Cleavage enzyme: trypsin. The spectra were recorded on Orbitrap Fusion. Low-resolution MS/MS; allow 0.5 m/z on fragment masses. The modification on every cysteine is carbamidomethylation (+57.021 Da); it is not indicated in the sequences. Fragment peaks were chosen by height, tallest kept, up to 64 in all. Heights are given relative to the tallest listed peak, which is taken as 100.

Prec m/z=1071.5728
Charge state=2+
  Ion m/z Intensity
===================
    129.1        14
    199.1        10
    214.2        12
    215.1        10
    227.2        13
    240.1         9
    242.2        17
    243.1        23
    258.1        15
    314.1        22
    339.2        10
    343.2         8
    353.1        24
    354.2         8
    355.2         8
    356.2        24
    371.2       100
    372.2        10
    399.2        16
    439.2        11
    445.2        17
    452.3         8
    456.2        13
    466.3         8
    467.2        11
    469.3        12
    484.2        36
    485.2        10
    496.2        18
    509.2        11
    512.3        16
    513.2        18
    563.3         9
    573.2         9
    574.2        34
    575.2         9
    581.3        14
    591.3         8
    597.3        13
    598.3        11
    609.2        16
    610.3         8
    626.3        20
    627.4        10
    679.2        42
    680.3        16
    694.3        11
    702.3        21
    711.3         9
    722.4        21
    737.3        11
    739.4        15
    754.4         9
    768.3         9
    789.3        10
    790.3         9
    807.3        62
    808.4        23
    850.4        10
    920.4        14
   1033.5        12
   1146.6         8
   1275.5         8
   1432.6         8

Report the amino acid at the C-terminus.
Residue: serine (S).

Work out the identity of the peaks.
243.1,b2+
343.2,a3+
353.1,b3-H2O+
371.2,b3+
372.2,b3+ iso1
456.2,a4+
466.3,b4-H2O+
467.2,b4-NH3+
484.2,b4+
485.2,b4+ iso1
574.2,y10++
597.3,b5+
679.2,y6+
680.3,y6+ iso1
694.3,b6-NH3+
711.3,b6+
768.3,b7+
789.3,y7-H2O+
807.3,y7+
808.4,y7+ iso1
850.4,b8-NH3+
920.4,y8+
1033.5,y9+
1146.6,y10+
1275.5,y11+

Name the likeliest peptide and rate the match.
IEQILNGVELLLKPTDMES (confident, 99%)

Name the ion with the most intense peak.
That's b3+ at m/z 371.2, in other words the first 3 residues (IEQ), charge 1+.

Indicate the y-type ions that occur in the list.
y6, y7, y8, y9, y10 and y11.

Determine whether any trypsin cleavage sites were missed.
None present.

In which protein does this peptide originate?
mRNA interferase (Tery_0630, Q118K2), residues 101 to 119.